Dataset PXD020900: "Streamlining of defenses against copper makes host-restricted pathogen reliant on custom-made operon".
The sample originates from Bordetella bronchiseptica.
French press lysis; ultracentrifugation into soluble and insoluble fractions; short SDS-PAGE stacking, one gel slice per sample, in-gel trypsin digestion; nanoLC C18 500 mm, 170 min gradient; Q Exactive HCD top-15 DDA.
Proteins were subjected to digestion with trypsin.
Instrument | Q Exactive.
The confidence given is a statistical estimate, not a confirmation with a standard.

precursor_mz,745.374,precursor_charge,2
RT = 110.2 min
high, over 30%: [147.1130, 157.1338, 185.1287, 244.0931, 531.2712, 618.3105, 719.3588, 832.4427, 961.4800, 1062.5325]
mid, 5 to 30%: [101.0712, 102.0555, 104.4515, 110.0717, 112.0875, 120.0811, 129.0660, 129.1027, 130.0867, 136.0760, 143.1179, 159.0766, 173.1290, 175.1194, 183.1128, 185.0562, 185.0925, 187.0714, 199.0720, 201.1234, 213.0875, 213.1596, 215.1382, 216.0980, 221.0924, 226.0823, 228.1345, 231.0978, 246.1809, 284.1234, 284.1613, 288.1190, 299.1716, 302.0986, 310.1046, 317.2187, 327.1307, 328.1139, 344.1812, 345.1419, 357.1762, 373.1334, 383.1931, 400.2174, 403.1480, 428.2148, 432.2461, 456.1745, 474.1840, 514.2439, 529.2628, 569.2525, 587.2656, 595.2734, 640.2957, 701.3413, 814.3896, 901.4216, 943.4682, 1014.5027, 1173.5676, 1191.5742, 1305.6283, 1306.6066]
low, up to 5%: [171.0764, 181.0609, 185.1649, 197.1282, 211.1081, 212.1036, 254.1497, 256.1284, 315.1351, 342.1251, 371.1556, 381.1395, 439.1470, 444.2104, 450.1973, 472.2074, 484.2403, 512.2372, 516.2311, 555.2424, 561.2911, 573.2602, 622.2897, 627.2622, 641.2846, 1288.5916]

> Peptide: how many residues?
It contains 14 residues.

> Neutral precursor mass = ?
Using (m/z − 1.00728) × 2, the mass is 1488.733 Da.

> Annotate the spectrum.
y1 (147.1130) | y2 (246.1809) | y3 (317.2187) | y4 (432.2461) | y5 (561.2911) | y6 (618.3105) | y7 (719.3588) | y8 (832.4427) | y9 (961.4800) | y10 (1062.5325) | y11 (1191.5742) | y12 (1305.6283) | b2 (185.1287) | b3 (299.1716) | b4 (428.2148) | b5 (529.2628) | y1-H2O (129.1027) | y1-NH3 (130.0867) | y7-H2O (701.3413) | y9-H2O (943.4682) | y11-H2O (1173.5676) | y12-NH3 (1288.5916) | b5-NH3 (512.2372) | b6-H2O (640.2957) | b6-NH3 (641.2846) | a2 (157.1338) | a4 (400.2174) | int(TG) (159.0766) | int(GE) (187.0714) | int(LT-H2O) (197.1282) | int(ET-H2O) (213.0875) | int(LT) (215.1382) | int(NE-CO) (216.0980) | int(NE-H2O) (226.0823) | int(LN) (228.1345) | int(ET) (231.0978) | int(NE) (244.0931) | int(TGE) (288.1190) | int(GED) (302.0986) | int(NET-H2O) (327.1307) | int(TEL) (344.1812) | int(NET) (345.1419) | int(LNE) (357.1762) | int(GEDA) (373.1334) | int(TGED) (403.1480) | int(NETE) (474.1840) | immonium E (102.0555)

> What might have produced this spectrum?
  ALNETELTGEDAVK - 0.99
Probably mixed in: YGEGAISPADPC[+57.0215]VR (2+), giving y1 (175.1194) | b2 (221.0924) | y4 (531.2712) | y7 (814.3896) | y8 (901.4216) | y9 (1014.5027)